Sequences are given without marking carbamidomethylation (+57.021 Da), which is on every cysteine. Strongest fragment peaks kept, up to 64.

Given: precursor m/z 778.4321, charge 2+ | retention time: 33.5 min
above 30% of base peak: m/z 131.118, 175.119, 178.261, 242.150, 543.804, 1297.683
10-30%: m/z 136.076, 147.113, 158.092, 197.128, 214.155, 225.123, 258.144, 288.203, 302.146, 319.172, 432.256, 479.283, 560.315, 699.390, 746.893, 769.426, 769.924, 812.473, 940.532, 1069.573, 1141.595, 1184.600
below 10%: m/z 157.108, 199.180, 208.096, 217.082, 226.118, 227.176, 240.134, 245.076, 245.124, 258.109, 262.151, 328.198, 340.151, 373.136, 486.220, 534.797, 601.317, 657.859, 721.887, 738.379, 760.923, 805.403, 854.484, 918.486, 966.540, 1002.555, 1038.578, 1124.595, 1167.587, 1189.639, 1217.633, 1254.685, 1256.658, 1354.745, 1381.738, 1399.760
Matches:
1) LQIDEQLRQIGSR [99%]
Modifications: none
Formula: C65H114N22O22
Calculated monoisotopic mass: 1554.8478 Da
Backbone bonds with an ion: 10 of 12
Protein match: RNA-binding protein FXR1 (FXR1, P51114)
Location: 369-381
Taxon: Homo sapiens
Precursor neutral mass: 1554.850 Da
Peak identities: {"175.12": "y1", "262.15": "y2", "319.17": "y3", "432.26": "y4", "560.32": "y5", "479.28": "y8++", "543.80": "y9++", "601.32": "y10++", "657.86": "y11++", "721.89": "y12++", "242.15": "b2", "1124.60": "b9", "1381.74": "b12", "157.11": "y1-H2O", "158.09": "y1-NH3", "245.12": "y2-NH3", "302.15": "y3-NH3", "699.39": "y6-NH3", "812.47": "y7-NH3", "940.53": "y8-NH3", "1069.57": "y9-NH3", "534.80": "y9-H2O++", "1184.60": "y10-NH3", "1297.68": "y11-NH3", "225.12": "b2-NH3", "214.16": "a2", "769.43": "precursor-H2O++", "769.92": "precursor-NH3++", "217.08": "int DE-CO", "240.13": "int IGS-H2O", "245.08": "int DE", "258.11": "int EQ", "258.14": "int IGS", "373.14": "int DEQ", "486.22": "int QIDE"}

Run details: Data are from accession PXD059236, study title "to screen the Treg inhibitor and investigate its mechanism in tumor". The sample originates from Homo sapiens. Sample details: strain: HEK293T expressing RUNX1-Clu-Myc; genotype: overexpression of RUNX1-Clu-Myc; treatment: MG132 then Lanatoside C; dose: MG132 5 µM; time: MG132 1 h, then Lanatoside C 6 h. Proteins were digested with trypsin. Measured on Orbitrap Fusion Lumos (HCD).